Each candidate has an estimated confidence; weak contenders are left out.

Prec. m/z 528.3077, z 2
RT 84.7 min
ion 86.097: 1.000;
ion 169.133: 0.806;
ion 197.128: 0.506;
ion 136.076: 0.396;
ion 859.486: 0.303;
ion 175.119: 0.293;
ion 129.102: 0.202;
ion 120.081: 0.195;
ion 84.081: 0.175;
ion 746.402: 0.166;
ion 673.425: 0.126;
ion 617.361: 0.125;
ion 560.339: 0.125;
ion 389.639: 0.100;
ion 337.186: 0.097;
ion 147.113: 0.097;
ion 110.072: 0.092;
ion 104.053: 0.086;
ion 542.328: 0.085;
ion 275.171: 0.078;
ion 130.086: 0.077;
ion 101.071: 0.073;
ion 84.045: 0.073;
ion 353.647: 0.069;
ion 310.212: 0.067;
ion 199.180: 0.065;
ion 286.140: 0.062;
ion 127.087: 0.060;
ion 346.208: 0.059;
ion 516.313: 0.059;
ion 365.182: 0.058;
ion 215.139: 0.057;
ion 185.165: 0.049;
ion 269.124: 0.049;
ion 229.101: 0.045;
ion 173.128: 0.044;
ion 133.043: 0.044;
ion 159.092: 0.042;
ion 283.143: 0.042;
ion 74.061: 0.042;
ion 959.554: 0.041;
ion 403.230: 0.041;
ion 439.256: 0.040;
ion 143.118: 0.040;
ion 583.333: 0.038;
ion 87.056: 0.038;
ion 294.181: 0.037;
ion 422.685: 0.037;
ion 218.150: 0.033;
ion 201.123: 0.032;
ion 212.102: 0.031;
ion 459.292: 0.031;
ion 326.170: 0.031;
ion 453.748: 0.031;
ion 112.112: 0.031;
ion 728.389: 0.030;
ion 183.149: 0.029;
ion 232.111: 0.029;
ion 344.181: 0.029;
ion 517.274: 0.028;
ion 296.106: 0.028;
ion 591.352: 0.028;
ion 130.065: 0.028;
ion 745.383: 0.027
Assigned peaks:
immonium T: 74.06
immonium E-18: 84.05
immonium L/I: 86.10
a2: 169.13
y1: 175.12
b2: 197.13
internal TL: 215.14
b3: 310.21
internal LET-18: 326.17
internal LET: 344.18
y3: 403.23
b4: 439.26
y4: 516.31
y5: 617.36
y6-18: 728.39
y6: 746.40
y7: 859.49
Proposed peptide: PVLETLIDR
Est. probability: 99%
Alternatives: none found
Formula: C47H82N12O15; Theoretical neutral mass: 1054.6023 Da; Backbone bonds with an ion: 6 of 8; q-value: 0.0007

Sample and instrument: Sample: Dicentrarchus labrax. Conditions of this sample: material: liver; time: 85 days of feeding. For digestion, trypsin was used. Instrument used: Q Exactive.